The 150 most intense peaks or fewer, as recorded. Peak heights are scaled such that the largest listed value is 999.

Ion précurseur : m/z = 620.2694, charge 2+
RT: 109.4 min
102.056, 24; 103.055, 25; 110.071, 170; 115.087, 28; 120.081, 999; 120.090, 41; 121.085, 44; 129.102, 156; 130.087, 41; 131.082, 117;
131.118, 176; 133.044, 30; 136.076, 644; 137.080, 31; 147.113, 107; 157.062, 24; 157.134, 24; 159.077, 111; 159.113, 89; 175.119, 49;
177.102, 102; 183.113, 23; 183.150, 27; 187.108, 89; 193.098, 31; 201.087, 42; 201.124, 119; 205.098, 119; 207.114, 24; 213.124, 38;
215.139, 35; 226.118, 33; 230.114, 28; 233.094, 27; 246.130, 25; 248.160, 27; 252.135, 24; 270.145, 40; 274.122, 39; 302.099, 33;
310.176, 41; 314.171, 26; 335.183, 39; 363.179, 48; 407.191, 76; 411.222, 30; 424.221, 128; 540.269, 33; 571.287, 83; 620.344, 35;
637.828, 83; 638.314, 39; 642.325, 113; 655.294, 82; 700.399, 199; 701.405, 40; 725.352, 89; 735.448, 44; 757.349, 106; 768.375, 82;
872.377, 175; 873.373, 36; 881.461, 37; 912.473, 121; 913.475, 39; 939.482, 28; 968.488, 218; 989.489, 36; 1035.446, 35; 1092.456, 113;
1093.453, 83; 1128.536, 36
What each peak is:
y1 +K 147.11
y2 +Y 310.18
y3 +N 424.22
y4 +F 571.29
y5 +A 642.33
y6 +D 757.35
y7 +D 872.38
y8 +Y 1035.45
y9 +G 1092.46
b2 +FG 205.10
y1-H2O 129.10
y1-NH3 130.09
y3-NH3 407.19
a2 177.10
int(DDA) 302.10
F immonium 120.08
Y immonium 136.08
F immonium iso1 121.09
Y immonium iso1 137.08
y7 iso1 873.37
y9 iso1 1093.45
Sequence: FGYDDAFNYK
Confidence: 99%
Monoisotopic mass: 1238.5244 Da; Precursor mass error: -0.1 ppm; Share of listed intensity explained: 52%; Bonds covered: 9 of 9; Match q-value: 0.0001; Residues whose order the peaks leave open: none

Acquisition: Enzyme: trypsin. Acquired on Q Exactive.